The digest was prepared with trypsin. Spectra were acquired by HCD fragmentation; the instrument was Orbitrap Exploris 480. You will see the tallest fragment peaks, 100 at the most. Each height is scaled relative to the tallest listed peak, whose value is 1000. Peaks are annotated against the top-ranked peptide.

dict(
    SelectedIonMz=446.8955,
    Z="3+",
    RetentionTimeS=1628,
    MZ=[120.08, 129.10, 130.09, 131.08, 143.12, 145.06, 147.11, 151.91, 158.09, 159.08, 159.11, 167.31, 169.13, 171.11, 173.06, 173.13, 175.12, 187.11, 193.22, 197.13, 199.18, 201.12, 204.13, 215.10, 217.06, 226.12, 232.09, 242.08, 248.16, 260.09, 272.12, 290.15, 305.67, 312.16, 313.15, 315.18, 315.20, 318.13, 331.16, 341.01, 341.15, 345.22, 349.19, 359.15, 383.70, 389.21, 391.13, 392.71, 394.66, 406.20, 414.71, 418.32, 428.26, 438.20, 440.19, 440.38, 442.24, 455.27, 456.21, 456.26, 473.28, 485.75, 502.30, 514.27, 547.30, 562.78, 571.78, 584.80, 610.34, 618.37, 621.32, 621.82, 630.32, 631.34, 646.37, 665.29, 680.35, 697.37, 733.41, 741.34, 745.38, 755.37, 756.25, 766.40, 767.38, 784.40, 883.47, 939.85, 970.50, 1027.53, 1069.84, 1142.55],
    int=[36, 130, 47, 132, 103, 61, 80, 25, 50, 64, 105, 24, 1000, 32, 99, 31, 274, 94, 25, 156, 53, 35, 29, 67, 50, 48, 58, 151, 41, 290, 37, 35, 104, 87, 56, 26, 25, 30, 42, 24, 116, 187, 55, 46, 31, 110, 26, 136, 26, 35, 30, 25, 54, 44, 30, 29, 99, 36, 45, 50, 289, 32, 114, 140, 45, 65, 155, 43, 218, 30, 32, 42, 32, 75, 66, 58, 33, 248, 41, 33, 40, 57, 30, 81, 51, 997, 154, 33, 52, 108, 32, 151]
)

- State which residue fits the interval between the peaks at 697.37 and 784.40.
  It works out to 87.03, which fits serine (S) (residue mass 87.03).

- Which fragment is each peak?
  175.12 (y1), 345.22 (y3), 473.28 (y4), 610.34 (y5), 305.67 (y5^2), 697.37 (y6), 349.19 (y6^2), 784.40 (y7), 392.71 (y7^2), 883.47 (y8), 442.24 (y8^2), 970.50 (y9), 485.75 (y9^2), 1027.53 (y10), 514.27 (y10^2), 1142.55 (y11), 571.78 (y11^2), 621.32 (y12^2), 197.13 (b2), 312.16 (b3), 456.21 (b5), 158.09 (y1-NH3), 455.27 (y4-H2O), 456.26 (y4-NH3), 766.40 (y7-H2O), 767.38 (y7-NH3), 383.70 (y7-H2O^2), 562.78 (y11-H2O^2), 438.20 (b5-H2O), 169.13 (a2), 143.12 (internal-GI-CO), 145.06 (internal-GS), 159.11 (internal-SV-CO), 171.11 (internal-GI), 173.06 (internal-DG), 187.11 (internal-SV), 215.10 (internal-VD), 242.08 (internal-DGS-H2O), 260.09 (internal-DGS), 272.12 (internal-VDG), 331.16 (internal-GSVS), 359.15 (internal-VDGS), 440.19 (internal-SSHQ), 621.82 (y12^2 M+1)

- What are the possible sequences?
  {"PVDGSVSSHQGIR": "very strong"}

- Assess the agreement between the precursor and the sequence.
  theoretical_mz=446.8969; error=-3.1 ppm.

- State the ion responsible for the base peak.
  The signal at m/z 169.13 corresponds to a2, namely the first 2 residues (PV), charge 1+, minus CO.

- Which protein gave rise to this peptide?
  phosphoglucomutase (alpha-D-glucose-1,6-bisphosphate-dependent) (AXG93_2956s1270, A0A176WDE1), residues 606 to 618; number of other genes with the same peptide: 1.

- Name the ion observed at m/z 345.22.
  m/z: 345.22 | Ion: y3 | Description: the last 3 residues (GIR), charge 1+